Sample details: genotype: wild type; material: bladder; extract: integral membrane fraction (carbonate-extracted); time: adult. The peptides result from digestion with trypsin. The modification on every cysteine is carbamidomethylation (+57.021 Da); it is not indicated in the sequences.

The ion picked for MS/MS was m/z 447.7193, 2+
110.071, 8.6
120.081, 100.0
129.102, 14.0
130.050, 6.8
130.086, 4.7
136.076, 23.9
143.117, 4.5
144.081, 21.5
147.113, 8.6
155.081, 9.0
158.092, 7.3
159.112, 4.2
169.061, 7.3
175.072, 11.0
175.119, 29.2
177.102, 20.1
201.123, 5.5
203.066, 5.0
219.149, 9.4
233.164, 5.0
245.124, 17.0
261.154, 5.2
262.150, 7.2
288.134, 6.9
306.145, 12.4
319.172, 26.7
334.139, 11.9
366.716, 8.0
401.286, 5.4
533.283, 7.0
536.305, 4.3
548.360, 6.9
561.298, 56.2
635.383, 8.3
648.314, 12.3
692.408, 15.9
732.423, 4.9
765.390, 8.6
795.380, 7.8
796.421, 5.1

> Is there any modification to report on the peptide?
Yes (acetylation on the N-terminus).

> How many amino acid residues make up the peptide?
Length: 8 residues.

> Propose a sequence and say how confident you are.
(+42.01)-SGFLEGSR, probability 99%

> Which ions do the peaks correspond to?
F immonium	120.081
b1	130.050
y1-NH3	158.092
b2-H2O	169.061
y1	175.119
y2-NH3	245.124
y2	262.150
a3	306.145
y3	319.172
b3	334.139
y5	561.298
y7	765.390